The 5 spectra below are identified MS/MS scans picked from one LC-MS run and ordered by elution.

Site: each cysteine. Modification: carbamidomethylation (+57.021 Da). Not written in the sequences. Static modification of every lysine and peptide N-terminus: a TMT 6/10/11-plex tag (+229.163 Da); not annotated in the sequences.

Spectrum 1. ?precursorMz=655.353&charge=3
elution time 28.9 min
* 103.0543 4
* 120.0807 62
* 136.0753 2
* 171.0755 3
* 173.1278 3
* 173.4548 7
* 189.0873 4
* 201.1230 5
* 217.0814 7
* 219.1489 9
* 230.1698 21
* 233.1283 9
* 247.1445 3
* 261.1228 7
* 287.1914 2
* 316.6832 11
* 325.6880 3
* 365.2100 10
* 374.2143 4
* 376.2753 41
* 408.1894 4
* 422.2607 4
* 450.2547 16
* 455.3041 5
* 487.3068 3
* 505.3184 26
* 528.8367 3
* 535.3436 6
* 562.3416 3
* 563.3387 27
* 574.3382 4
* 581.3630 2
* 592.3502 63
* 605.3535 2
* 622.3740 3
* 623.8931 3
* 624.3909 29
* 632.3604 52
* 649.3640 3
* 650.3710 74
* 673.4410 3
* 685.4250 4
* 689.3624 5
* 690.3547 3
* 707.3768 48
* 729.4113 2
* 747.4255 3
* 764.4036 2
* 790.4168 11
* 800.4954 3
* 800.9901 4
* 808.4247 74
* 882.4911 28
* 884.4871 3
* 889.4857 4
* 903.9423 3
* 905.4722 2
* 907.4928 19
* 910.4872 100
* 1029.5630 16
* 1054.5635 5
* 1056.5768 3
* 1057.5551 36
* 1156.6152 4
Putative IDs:
- GYISPYFVTDSEK | very strong, 99%
What each peak is:
* 103.0543 4 [unassigned]
* 120.0807 62 [Imm-F]
* 136.0753 2 [Imm-Y]
* 171.0755 3 [unassigned]
* 173.1278 3 [int. IS-CO]
* 173.4548 7 [unassigned]
* 189.0873 4 [int. TD-CO]
* 201.1230 5 [int. IS]
* 217.0814 7 [int. TD]
* 219.1489 9 [int. FV-CO]
* 230.1698 21 [whole tag]
* 233.1283 9 [int. PY-CO]
* 247.1445 3 [int. FV]
* 261.1228 7 [int. PY]
* 287.1914 2 [b1]
* 316.6832 11 [unassigned]
* 325.6880 3 [unassigned]
* 365.2100 10 [unassigned]
* 374.2143 4 [unassigned]
* 376.2753 41 [y1]
* 408.1894 4 [int. PYF]
* 422.2607 4 [a2]
* 450.2547 16 [b2]
* 455.3041 5 [unassigned]
* 487.3068 3 [y2-H2O]
* 505.3184 26 [y2]
* 528.8367 3 [unassigned]
* 535.3436 6 [a3]
* 562.3416 3 [unassigned]
* 563.3387 27 [b3]
* 574.3382 4 [y3-H2O]
* 581.3630 2 [unassigned]
* 592.3502 63 [y3]
* 605.3535 2 [unassigned]
* 622.3740 3 [a4]
* 623.8931 3 [unassigned]
* 624.3909 29 [unassigned]
* 632.3604 52 [b4-H2O]
* 649.3640 3 [unassigned]
* 650.3710 74 [b4]
* 673.4410 3 [unassigned]
* 685.4250 4 [unassigned]
* 689.3624 5 [y4-H2O]
* 690.3547 3 [y4-NH3]
* 707.3768 48 [y4]
* 729.4113 2 [b5-H2O]
* 747.4255 3 [b5]
* 764.4036 2 [unassigned]
* 790.4168 11 [y5-H2O]
* 800.4954 3 [unassigned]
* 800.9901 4 [unassigned]
* 808.4247 74 [y5]
* 882.4911 28 [a6]
* 884.4871 3 [unassigned]
* 889.4857 4 [y6-H2O]
* 903.9423 3 [unassigned]
* 905.4722 2 [unassigned]
* 907.4928 19 [y6]
* 910.4872 100 [b6]
* 1029.5630 16 [a7]
* 1054.5635 5 [y7]
* 1056.5768 3 [unassigned]
* 1057.5551 36 [b7]
* 1156.6152 4 [b8]

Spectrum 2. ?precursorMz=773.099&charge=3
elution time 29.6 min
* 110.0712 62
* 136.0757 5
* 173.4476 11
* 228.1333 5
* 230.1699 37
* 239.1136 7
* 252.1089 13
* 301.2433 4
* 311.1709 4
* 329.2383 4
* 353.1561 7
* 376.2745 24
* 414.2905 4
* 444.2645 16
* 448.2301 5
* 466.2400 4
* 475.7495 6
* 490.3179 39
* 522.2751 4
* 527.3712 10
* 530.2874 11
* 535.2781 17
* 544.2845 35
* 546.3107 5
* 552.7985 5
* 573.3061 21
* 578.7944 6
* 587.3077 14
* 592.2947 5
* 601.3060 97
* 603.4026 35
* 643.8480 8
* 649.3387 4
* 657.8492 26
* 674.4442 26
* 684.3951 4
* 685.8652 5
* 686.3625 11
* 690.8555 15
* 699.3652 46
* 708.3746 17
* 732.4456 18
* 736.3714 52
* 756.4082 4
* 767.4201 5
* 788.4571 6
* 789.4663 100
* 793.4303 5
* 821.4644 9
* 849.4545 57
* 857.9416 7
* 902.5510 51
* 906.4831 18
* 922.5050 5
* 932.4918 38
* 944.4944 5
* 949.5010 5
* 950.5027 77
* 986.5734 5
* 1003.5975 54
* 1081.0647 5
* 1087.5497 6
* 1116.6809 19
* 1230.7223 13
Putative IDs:
- VDEYITHNLTLGEINK | very strong, 99%
What each peak is:
* 110.0712 62 [Imm-H]
* 136.0757 5 [Imm-Y]
* 173.4476 11 [unassigned]
* 228.1333 5 [int. NL]
* 230.1699 37 [whole tag]
* 239.1136 7 [int. TH]
* 252.1089 13 [int. HN]
* 301.2433 4 [a1]
* 311.1709 4 [unassigned]
* 329.2383 4 [b1]
* 353.1561 7 [int. THN]
* 376.2745 24 [y1]
* 414.2905 4 [unassigned]
* 444.2645 16 [b2]
* 448.2301 5 [unassigned]
* 466.2400 4 [int. ITHN]
* 475.7495 6 [unassigned]
* 490.3179 39 [y2]
* 522.2751 4 [unassigned]
* 527.3712 10 [unassigned]
* 530.2874 11 [unassigned]
* 535.2781 17 [b7-H2O++]
* 544.2845 35 [b7++]
* 546.3107 5 [unassigned]
* 552.7985 5 [unassigned]
* 573.3061 21 [b3]
* 578.7944 6 [unassigned]
* 587.3077 14 [unassigned]
* 592.2947 5 [b8-H2O++]
* 601.3060 97 [b8++]
* 603.4026 35 [y3]
* 643.8480 8 [unassigned]
* 649.3387 4 [b9-NH3++]
* 657.8492 26 [b9++]
* 674.4442 26 [unassigned]
* 684.3951 4 [y10++]
* 685.8652 5 [unassigned]
* 686.3625 11 [unassigned]
* 690.8555 15 [unassigned]
* 699.3652 46 [b10-H2O++]
* 708.3746 17 [b10++]
* 732.4456 18 [y4]
* 736.3714 52 [b4]
* 756.4082 4 [unassigned]
* 767.4201 5 [prec-NH3+++]
* 788.4571 6 [unassigned]
* 789.4663 100 [y5]
* 793.4303 5 [b12++]
* 821.4644 9 [a5]
* 849.4545 57 [b5]
* 857.9416 7 [b13++]
* 902.5510 51 [y6]
* 906.4831 18 [unassigned]
* 922.5050 5 [a6]
* 932.4918 38 [b6-H2O]
* 944.4944 5 [unassigned]
* 949.5010 5 [unassigned]
* 950.5027 77 [b6]
* 986.5734 5 [y7-NH3]
* 1003.5975 54 [y7]
* 1081.0647 5 [unassigned]
* 1087.5497 6 [unassigned]
* 1116.6809 19 [y8]
* 1230.7223 13 [y9]

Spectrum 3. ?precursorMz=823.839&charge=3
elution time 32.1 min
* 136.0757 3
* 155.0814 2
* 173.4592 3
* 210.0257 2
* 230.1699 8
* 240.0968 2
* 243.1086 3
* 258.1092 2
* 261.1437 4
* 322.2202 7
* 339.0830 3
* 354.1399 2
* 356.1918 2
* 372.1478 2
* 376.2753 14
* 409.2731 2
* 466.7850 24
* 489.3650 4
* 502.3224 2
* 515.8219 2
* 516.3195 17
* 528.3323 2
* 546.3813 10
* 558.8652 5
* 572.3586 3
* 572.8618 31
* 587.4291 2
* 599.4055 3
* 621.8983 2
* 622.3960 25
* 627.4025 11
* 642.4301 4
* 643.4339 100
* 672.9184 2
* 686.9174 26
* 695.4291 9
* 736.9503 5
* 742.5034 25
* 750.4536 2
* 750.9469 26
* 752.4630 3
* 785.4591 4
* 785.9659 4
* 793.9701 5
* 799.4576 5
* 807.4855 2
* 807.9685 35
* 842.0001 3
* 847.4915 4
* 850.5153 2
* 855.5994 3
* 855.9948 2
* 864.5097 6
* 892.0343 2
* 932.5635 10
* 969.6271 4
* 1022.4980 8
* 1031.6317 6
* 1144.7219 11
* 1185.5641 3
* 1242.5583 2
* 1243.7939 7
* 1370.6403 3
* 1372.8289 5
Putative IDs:
- KMVDVLVEQNIVPGIK | very strong, 99%
What each peak is:
* 136.0757 3 [unassigned]
* 155.0814 2 [int. PG]
* 173.4592 3 [unassigned]
* 210.0257 2 [unassigned]
* 230.1699 8 [whole tag]
* 240.0968 2 [int. EQ-H2O]
* 243.1086 3 [int. QN]
* 258.1092 2 [int. EQ]
* 261.1437 4 [unassigned]
* 322.2202 7 [y4++]
* 339.0830 3 [unassigned]
* 354.1399 2 [unassigned]
* 356.1918 2 [int. QNI]
* 372.1478 2 [unassigned]
* 376.2753 14 [y1]
* 409.2731 2 [b3++]
* 466.7850 24 [b4++]
* 489.3650 4 [y2]
* 502.3224 2 [unassigned]
* 515.8219 2 [unassigned]
* 516.3195 17 [b5++]
* 528.3323 2 [unassigned]
* 546.3813 10 [y3]
* 558.8652 5 [unassigned]
* 572.3586 3 [unassigned]
* 572.8618 31 [b6++]
* 587.4291 2 [b1]
* 599.4055 3 [unassigned]
* 621.8983 2 [unassigned]
* 622.3960 25 [b7++]
* 627.4025 11 [unassigned]
* 642.4301 4 [unassigned]
* 643.4339 100 [y4]
* 672.9184 2 [unassigned]
* 686.9174 26 [b8++]
* 695.4291 9 [unassigned]
* 736.9503 5 [unassigned]
* 742.5034 25 [y5]
* 750.4536 2 [unassigned]
* 750.9469 26 [b9++]
* 752.4630 3 [unassigned]
* 785.4591 4 [unassigned]
* 785.9659 4 [unassigned]
* 793.9701 5 [unassigned]
* 799.4576 5 [b10-NH3++]
* 807.4855 2 [unassigned]
* 807.9685 35 [b10++]
* 842.0001 3 [unassigned]
* 847.4915 4 [unassigned]
* 850.5153 2 [unassigned]
* 855.5994 3 [unassigned]
* 855.9948 2 [b11-NH3++]
* 864.5097 6 [b11++]
* 892.0343 2 [unassigned]
* 932.5635 10 [b4]
* 969.6271 4 [y7]
* 1022.4980 8 [unassigned]
* 1031.6317 6 [b5]
* 1144.7219 11 [b6]
* 1185.5641 3 [unassigned]
* 1242.5583 2 [unassigned]
* 1243.7939 7 [b7]
* 1370.6403 3 [unassigned]
* 1372.8289 5 [b8]

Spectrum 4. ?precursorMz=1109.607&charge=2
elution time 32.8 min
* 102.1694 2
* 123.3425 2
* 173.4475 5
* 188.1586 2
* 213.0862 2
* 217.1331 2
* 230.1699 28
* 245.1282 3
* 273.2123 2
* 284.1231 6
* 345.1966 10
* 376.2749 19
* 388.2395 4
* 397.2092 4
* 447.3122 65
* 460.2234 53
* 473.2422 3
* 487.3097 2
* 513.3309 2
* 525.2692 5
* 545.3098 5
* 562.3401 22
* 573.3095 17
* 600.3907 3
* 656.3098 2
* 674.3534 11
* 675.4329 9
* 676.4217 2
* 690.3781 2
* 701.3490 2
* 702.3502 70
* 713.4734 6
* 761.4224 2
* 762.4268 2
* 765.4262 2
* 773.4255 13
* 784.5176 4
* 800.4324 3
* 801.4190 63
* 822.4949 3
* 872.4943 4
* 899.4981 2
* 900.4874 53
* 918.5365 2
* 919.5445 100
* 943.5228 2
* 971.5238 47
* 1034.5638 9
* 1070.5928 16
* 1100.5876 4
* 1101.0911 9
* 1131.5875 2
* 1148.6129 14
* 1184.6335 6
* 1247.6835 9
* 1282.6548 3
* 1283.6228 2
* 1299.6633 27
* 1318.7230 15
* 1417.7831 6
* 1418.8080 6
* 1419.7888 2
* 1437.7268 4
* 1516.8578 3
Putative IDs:
- DDIEVVAVNDPFIDAK | very strong, 99%
What each peak is:
* 102.1694 2 [unassigned]
* 123.3425 2 [unassigned]
* 173.4475 5 [unassigned]
* 188.1586 2 [unassigned]
* 213.0862 2 [int. DP]
* 217.1331 2 [int. PF-CO]
* 230.1699 28 [whole tag]
* 245.1282 3 [int. PF]
* 273.2123 2 [unassigned]
* 284.1231 6 [unassigned]
* 345.1966 10 [b1]
* 376.2749 19 [y1]
* 388.2395 4 [unassigned]
* 397.2092 4 [unassigned]
* 447.3122 65 [y2]
* 460.2234 53 [b2]
* 473.2422 3 [int. DPFI]
* 487.3097 2 [unassigned]
* 513.3309 2 [unassigned]
* 525.2692 5 [unassigned]
* 545.3098 5 [a3]
* 562.3401 22 [y3]
* 573.3095 17 [b3]
* 600.3907 3 [unassigned]
* 656.3098 2 [unassigned]
* 674.3534 11 [a4]
* 675.4329 9 [unassigned]
* 676.4217 2 [unassigned]
* 690.3781 2 [unassigned]
* 701.3490 2 [unassigned]
* 702.3502 70 [b4]
* 713.4734 6 [unassigned]
* 761.4224 2 [unassigned]
* 762.4268 2 [unassigned]
* 765.4262 2 [unassigned]
* 773.4255 13 [a5]
* 784.5176 4 [unassigned]
* 800.4324 3 [unassigned]
* 801.4190 63 [b5]
* 822.4949 3 [y5]
* 872.4943 4 [a6]
* 899.4981 2 [unassigned]
* 900.4874 53 [b6]
* 918.5365 2 [unassigned]
* 919.5445 100 [y6]
* 943.5228 2 [a7]
* 971.5238 47 [b7]
* 1034.5638 9 [y7]
* 1070.5928 16 [b8]
* 1100.5876 4 [unassigned]
* 1101.0911 9 [prec-NH3++]
* 1131.5875 2 [y8-NH3]
* 1148.6129 14 [y8]
* 1184.6335 6 [b9]
* 1247.6835 9 [y9]
* 1282.6548 3 [unassigned]
* 1283.6228 2 [unassigned]
* 1299.6633 27 [b10]
* 1318.7230 15 [y10]
* 1417.7831 6 [y11]
* 1418.8080 6 [unassigned]
* 1419.7888 2 [unassigned]
* 1437.7268 4 [unassigned]
* 1516.8578 3 [y12]

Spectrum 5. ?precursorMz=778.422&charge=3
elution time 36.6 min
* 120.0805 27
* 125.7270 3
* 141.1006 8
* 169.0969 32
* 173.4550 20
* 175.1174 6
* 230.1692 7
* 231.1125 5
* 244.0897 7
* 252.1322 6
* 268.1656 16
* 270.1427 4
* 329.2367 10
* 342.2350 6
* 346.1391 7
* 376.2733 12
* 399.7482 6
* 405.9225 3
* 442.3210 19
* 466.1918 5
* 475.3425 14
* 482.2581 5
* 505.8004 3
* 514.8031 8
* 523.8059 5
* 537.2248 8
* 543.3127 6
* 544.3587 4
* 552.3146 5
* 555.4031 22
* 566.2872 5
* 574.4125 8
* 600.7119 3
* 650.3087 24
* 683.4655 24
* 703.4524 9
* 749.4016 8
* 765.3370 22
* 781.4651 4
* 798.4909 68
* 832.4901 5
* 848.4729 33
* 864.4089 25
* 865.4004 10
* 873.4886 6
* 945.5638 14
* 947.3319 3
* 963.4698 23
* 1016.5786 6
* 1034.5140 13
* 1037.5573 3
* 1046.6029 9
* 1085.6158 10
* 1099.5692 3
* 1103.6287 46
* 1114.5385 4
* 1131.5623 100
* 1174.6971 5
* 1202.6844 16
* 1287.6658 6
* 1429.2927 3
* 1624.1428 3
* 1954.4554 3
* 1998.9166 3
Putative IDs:
- VLLQDFTGVPAVVDLACMR | very strong, 99%
What each peak is:
* 120.0805 27 [Imm-F]
* 125.7270 3 [unassigned]
* 141.1006 8 [int. PA-CO]
* 169.0969 32 [int. PA]
* 173.4550 20 [unassigned]
* 175.1174 6 [y1]
* 230.1692 7 [whole tag]
* 231.1125 5 [unassigned]
* 244.0897 7 [unassigned]
* 252.1322 6 [unassigned]
* 268.1656 16 [int. VPA]
* 270.1427 4 [unassigned]
* 329.2367 10 [b1]
* 342.2350 6 [unassigned]
* 346.1391 7 [unassigned]
* 376.2733 12 [unassigned]
* 399.7482 6 [unassigned]
* 405.9225 3 [unassigned]
* 442.3210 19 [b2]
* 466.1918 5 [y3]
* 475.3425 14 [unassigned]
* 482.2581 5 [int. PAVVD]
* 505.8004 3 [unassigned]
* 514.8031 8 [unassigned]
* 523.8059 5 [unassigned]
* 537.2248 8 [y4]
* 543.3127 6 [unassigned]
* 544.3587 4 [unassigned]
* 552.3146 5 [unassigned]
* 555.4031 22 [b3]
* 566.2872 5 [y10++]
* 574.4125 8 [unassigned]
* 600.7119 3 [unassigned]
* 650.3087 24 [y5]
* 683.4655 24 [b4]
* 703.4524 9 [unassigned]
* 749.4016 8 [unassigned]
* 765.3370 22 [y6]
* 781.4651 4 [b5-NH3]
* 798.4909 68 [b5]
* 832.4901 5 [unassigned]
* 848.4729 33 [unassigned]
* 864.4089 25 [y7]
* 865.4004 10 [unassigned]
* 873.4886 6 [unassigned]
* 945.5638 14 [b6]
* 947.3319 3 [unassigned]
* 963.4698 23 [y8]
* 1016.5786 6 [unassigned]
* 1034.5140 13 [y9]
* 1037.5573 3 [unassigned]
* 1046.6029 9 [b7]
* 1085.6158 10 [b8-H2O]
* 1099.5692 3 [unassigned]
* 1103.6287 46 [b8]
* 1114.5385 4 [y10-NH3]
* 1131.5623 100 [y10]
* 1174.6971 5 [a9]
* 1202.6844 16 [b9]
* 1287.6658 6 [y12]
* 1429.2927 3 [unassigned]
* 1624.1428 3 [unassigned]
* 1954.4554 3 [unassigned]
* 1998.9166 3 [unassigned]
Further peaks fit a co-eluting peptide: QLDYVPATISALEEVVK/3 at m/z 778.45, with 376.2733 y1; 475.3425 y2; 574.4125 y3; 703.4524 y4; 749.4016 b4; 832.4901 y5; 848.4729 b5

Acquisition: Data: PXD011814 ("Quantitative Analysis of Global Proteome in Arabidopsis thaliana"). Taxonomy: Arabidopsis thaliana. Conditions of this sample: material: seedling. Enzymatic digestion was performed using trypsin. The peptide ions were fragmented by HCD; the mass spectrometer was Q Exactive.